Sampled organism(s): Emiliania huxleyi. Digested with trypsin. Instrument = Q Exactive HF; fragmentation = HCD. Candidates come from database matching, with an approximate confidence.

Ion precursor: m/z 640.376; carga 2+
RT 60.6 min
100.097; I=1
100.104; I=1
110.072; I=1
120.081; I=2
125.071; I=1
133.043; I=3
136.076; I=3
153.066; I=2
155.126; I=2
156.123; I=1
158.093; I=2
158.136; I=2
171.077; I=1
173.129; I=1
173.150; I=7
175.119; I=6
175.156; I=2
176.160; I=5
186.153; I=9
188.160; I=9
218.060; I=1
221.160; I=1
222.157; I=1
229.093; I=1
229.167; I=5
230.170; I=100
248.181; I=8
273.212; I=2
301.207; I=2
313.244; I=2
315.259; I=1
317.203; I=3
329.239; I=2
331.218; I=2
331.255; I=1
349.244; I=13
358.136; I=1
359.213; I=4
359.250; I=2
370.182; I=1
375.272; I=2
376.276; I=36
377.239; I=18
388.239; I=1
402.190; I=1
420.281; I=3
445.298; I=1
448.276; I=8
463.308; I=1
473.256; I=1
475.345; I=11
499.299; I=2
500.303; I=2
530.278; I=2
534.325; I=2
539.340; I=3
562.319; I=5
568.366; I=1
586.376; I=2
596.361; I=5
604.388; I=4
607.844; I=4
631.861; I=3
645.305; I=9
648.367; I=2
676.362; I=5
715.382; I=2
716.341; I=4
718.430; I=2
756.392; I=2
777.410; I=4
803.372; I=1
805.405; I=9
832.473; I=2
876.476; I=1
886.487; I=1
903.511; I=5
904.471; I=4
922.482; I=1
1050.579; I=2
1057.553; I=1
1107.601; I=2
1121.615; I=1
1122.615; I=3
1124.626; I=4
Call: [+229.1629]-FANNEVK[+229.1629]
Chance of being right: 99%
Lower-ranked matches: none
Modified residues: a TMT 6/10/11-plex tag on the N-terminus and a TMT 6/10/11-plex tag on K7; Monoisotopic mass: 1278.7338 Da; Explained intensity: 61%; Bonds covered: 6 of 6; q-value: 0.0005; Measured neutral mass: 1278.737 Da; Order not fixed by the main ion series: none
Fragment assignments: 120.081 -> imm F, 230.170 -> cleaved tag, 349.244 -> a(1), 358.136 -> int(NNE), 359.250 -> y(1)-NH3, 376.276 -> y(1), 377.239 -> b(1), 420.281 -> a(2), 448.276 -> b(2), 475.345 -> y(2), 534.325 -> a(3), 562.319 -> b(3), 586.376 -> y(3)-H2O, 604.388 -> y(3), 631.861 -> p-NH3^2, 648.367 -> a(4), 676.362 -> b(4), 718.430 -> y(4), 777.410 -> a(5), 805.405 -> b(5), 832.473 -> y(5), 876.476 -> a(6), 886.487 -> y(6)-NH3, 903.511 -> y(6), 904.471 -> b(6)